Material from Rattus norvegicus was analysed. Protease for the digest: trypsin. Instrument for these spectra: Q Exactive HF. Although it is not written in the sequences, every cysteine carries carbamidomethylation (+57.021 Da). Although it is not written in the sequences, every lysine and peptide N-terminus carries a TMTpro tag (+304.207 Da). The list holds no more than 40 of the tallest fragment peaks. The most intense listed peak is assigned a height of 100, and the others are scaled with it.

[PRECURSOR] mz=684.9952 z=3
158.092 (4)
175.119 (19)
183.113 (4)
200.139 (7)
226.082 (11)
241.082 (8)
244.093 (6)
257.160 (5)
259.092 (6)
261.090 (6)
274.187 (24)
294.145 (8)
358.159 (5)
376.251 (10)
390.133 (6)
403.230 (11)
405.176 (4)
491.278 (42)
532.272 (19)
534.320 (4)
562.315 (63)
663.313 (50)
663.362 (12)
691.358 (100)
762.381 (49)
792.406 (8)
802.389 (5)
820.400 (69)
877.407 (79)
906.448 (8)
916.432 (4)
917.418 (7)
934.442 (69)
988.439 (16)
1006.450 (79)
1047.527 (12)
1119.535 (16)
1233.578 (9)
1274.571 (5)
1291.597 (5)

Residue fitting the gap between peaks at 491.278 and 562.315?
Difference 71.037, in line with alanine (A) (residue mass 71.037).

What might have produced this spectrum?
ADAEENLEDVMEEVR
Match confidence: very strong, 99%

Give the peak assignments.
158.092 is y(1)-NH3, 175.119 is y(1), 226.082 is int(EN-H2O), 241.082 is int(EE-H2O), 244.093 is int(EN), 257.160 is y(2)-NH3, 259.092 is int(EE), 261.090 is int(ME), 274.187 is y(2), 358.159 is int(LED), 376.251 is b(1), 390.133 is int(MEE), 403.230 is y(3), 491.278 is b(2), 532.272 is y(4), 534.320 is a(3), 562.315 is b(3), 663.313 is y(5), 663.362 is a(4), 691.358 is b(4), 762.381 is y(6), 792.406 is a(5), 802.389 is b(5)-H2O, 820.400 is b(5), 877.407 is y(7), 906.448 is a(6), 916.432 is b(6)-H2O, 917.418 is b(6)-NH3, 934.442 is b(6), 988.439 is y(8)-H2O, 1006.450 is y(8), 1047.527 is b(7), 1119.535 is y(9), 1233.578 is y(10), 1274.571 is b(9)-NH3, 1291.597 is b(9)